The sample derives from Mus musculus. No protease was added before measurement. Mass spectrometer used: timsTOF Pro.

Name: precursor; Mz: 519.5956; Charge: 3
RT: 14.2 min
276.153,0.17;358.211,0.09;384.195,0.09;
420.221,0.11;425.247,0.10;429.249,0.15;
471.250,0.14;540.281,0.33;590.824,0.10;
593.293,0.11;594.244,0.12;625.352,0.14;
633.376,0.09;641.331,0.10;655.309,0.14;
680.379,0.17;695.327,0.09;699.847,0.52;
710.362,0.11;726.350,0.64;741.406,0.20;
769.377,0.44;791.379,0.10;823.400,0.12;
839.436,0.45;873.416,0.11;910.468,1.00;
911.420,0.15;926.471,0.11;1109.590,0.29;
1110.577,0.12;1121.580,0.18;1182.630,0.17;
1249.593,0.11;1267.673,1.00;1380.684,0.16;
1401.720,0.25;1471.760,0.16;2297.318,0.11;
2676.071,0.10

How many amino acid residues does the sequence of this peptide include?
It has 15 residues.

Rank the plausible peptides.
SAMSAAKAIADHIRD
ID confidence: almost certain, 99%

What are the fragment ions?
{"540.281": "y(4)", "655.309": "y(5)", "726.350": "y(6)", "839.436": "y(7)", "420.221": "y(7)^2+", "910.468": "y(8)", "1109.590": "y(10)", "590.824": "y(11)^2+", "1267.673": "y(12)", "1380.684": "y(13)-H2O"}

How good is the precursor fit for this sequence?
-8.2 ppm, based on a calculated m/z of 519.5998.

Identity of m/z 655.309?
Identity of m/z 655.309: y(5) - the last 5 residues (DHIRD), charge 1+.